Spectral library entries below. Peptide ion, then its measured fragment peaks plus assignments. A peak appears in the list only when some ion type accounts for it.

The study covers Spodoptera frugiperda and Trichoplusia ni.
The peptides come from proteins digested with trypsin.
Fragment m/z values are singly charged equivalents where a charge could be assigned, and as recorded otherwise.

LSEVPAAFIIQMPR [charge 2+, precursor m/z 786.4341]
141.102 1% "PA-CO internal"
169.097 3% "PA internal"
173.128 1% "a2"
183.113 8% "b2-H2O"
199.070 1% "SE-H2O internal"
201.124 6% "b2"
217.081 3% "SE internal"
240.135 4% "PAA internal"
272.171 2% "y2"
312.155 18% "b3-H2O"
316.152 3% "SEV internal"
330.166 10% "b3"
387.203 3% "PAAF internal"
500.286 1% "PAAFI internal"
531.274 2% "y4"
644.357 8% "y5"
904.508 10% "y7"
975.544 12% "y8"
1046.583 4% "y9"
1143.634 100% "y10"
Reliability: 0.99

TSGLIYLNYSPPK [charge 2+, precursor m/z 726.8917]
161.092 7% "a2"
171.076 7% "b2-H2O"
189.087 4% "b2"
228.099 39% "b3-H2O"
244.166 15% "y2"
246.108 32% "b3"
258.144 5% "SGL internal"
323.208 5% "y3-H2O"
331.200 30% "a4"
341.178 5% "b4-H2O"
341.219 100% "y3"
359.195 24% "b4"
391.195 4% "YLN internal"
428.250 14% "y4"
472.276 5% "b5"
818.443 24% "y7"
981.500 81% "y8"
1094.593 48% "y9"
Reliability: 0.99

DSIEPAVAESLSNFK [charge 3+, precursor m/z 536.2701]
169.097 20% "PA internal"
173.092 11% "AE-CO internal"
175.071 14% "a2"
201.087 15% "AE internal"
203.066 12% "b2"
268.166 18% "PAV internal"
294.181 13% "y2"
298.140 33% "b3-H2O"
316.151 10% "b3"
339.205 7% "PAVA internal"
408.224 16% "y3"
445.194 24% "b4"
495.257 64% "y4"
542.250 8% "b5"
608.339 30% "y5"
613.283 34% "b6"
695.372 100% "y6"
712.352 26% "b7"
783.385 11% "b8"
806.405 19% "y7-H2O"
824.415 61% "y7"
877.444 13% "y8-H2O"
895.451 84% "y8"
994.517 17% "y9"
1162.611 22% "y11"
Reliability: 0.99